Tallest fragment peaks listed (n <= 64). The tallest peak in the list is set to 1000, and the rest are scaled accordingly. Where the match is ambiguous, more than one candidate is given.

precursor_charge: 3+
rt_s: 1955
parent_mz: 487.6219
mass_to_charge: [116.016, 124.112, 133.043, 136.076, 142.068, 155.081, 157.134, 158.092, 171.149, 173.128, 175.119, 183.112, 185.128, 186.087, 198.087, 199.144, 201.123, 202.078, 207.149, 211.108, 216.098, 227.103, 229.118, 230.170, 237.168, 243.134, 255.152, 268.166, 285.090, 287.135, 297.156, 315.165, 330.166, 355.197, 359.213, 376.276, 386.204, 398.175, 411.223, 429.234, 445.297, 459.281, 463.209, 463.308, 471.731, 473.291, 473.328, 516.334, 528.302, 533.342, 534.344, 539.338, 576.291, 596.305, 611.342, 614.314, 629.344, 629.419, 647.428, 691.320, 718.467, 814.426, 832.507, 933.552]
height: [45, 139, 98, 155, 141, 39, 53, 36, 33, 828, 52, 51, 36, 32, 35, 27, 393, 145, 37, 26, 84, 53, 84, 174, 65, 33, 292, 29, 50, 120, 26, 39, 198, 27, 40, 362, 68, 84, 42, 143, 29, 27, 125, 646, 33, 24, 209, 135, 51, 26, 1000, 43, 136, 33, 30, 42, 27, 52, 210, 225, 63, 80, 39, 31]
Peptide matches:
* SLEVVTNALASK[TMT6plex] (confidence 99%)
PTMs: a TMT 6/10/11-plex tag on K12; Monoisotopic mass: 1459.8449 Da; Error: -0.7 ppm; Bonds covered: 10 of 11; Observed mass: 1459.844 Da; Residues whose order the peaks leave open: S1-L2
Annotation:
int(AL-CO)	157.13
int(NA-CO)	158.09
int(VV-CO)	171.15
a2+	173.13
b2-H2O+	183.11
int(AL)	185.13
int(NA)	186.09
int(TN-H2O)	198.09
int(VV)	199.14
b2+	201.12
int(EV-H2O)	211.11
int(TN)	216.10
int(EV)	229.12
whole tag	230.17
int(LE)	243.13
int(TNA)	287.14
int(VTN-H2O)	297.16
int(VTN)	315.17
b3+	330.17
y1+	376.28
int(VTNA)	386.20
b4-H2O+	411.22
b4+	429.23
y2-H2O+	445.30
y2+	463.31
y3-H2O+	516.33
b5+	528.30
y3+	534.34
b6-H2O+	611.34
b6+	629.34
y4-H2O+	629.42
y4+	647.43
y5+	718.47
b8+	814.43
y6+	832.51
y7+	933.55

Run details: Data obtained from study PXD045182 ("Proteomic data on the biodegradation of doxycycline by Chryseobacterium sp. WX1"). This one is from Chryseobacterium sp. P567. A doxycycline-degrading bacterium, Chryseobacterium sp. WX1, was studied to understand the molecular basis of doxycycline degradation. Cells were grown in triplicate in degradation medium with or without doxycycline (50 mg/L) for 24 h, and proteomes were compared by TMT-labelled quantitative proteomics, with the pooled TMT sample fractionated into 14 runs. Conditions of this sample: strain: WX1; material: cells; time: 24 h; medium: doxycycline degradation medium. Protein cleavage by trypsin. Which instrument and fragmentation? Orbitrap Exploris 480 and HCD.